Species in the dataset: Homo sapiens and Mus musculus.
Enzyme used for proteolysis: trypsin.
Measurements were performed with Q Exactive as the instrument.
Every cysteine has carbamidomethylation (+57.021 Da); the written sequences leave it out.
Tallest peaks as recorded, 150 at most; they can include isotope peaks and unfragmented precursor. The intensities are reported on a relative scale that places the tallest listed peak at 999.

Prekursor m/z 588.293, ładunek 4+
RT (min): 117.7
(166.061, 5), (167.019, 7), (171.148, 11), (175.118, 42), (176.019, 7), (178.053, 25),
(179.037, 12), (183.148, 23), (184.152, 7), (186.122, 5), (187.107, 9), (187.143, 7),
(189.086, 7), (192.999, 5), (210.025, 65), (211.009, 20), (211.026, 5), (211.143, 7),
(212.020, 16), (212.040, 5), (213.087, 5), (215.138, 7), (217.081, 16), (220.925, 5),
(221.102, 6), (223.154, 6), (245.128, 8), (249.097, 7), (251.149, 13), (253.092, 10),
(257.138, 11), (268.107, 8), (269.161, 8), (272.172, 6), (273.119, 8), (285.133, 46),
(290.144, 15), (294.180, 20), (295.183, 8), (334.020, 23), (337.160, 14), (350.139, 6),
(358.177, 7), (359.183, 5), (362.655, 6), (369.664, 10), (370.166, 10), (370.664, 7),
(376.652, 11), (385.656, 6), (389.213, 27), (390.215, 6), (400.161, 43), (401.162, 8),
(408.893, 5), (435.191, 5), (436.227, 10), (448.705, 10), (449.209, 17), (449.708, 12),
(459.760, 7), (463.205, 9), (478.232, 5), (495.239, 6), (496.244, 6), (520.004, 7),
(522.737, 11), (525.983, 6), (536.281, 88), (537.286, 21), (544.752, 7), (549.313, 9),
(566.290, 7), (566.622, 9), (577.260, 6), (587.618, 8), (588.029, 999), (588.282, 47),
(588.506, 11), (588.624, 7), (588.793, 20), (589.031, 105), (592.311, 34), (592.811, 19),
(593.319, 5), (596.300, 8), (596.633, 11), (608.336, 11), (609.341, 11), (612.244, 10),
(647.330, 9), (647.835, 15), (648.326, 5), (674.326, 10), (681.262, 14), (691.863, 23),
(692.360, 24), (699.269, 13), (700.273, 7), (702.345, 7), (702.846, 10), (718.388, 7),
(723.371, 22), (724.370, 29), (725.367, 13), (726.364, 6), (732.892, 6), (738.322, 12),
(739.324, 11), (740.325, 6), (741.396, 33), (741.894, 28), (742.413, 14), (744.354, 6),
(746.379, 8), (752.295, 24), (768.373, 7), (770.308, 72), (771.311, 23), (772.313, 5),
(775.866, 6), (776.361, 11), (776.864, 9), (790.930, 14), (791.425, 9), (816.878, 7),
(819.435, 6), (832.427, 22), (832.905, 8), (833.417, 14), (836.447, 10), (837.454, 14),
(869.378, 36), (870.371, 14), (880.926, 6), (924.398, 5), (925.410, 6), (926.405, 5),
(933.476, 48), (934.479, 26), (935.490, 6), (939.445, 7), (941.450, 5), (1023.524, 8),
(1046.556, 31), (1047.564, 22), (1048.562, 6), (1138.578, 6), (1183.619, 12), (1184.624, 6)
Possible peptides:
1. FHDPDSAVVAQHLTNT[Dehydrated]VFVDR: moderate
2. FHDPDSAVVAQHLT[Dehydrated]NTVFVDR: very low
The fragments leave the site open.
Observed mass: 2349.143 Da
Marked peaks (best match):
mz,ion
175.12,y1
290.14,y2
389.21,y3
536.28,y4
718.39,y6
832.43,y7
933.48,y8
1046.56,y9
1183.62,y10
592.31,y10++
691.86,y12++
741.40,y13++
790.93,y14++
285.13,b2
400.16,b3
612.24,b5
699.27,b6
350.14,b6++
770.31,b7
385.66,b7++
869.38,b8
435.19,b8++
816.88,b15++
273.12,y2-NH3
647.33,y11-H2O++
647.84,y11-NH3++
732.89,y13-NH3++
681.26,b6-H2O
752.30,b7-H2O
376.65,b7-H2O++
257.14,a2
187.14,LT-CO internal
213.09,DP internal
215.14,LT internal
223.15,HL-CO internal
251.15,HL internal
253.09,HD internal
337.16,AQH internal
436.23,VAQH internal
390.22,y3 13C
401.16,b3 13C
537.29,y4 13C
592.81,y10++ 13C
692.36,y12++ 13C
700.27,b6 13C
741.89,y13++ 13C
771.31,b7 13C
772.31,b7 13C2
791.43,y14++ 13C
934.48,y8 13C
935.49,y8 13C2
1047.56,y9 13C
1048.56,y9 13C2
1184.62,y10 13C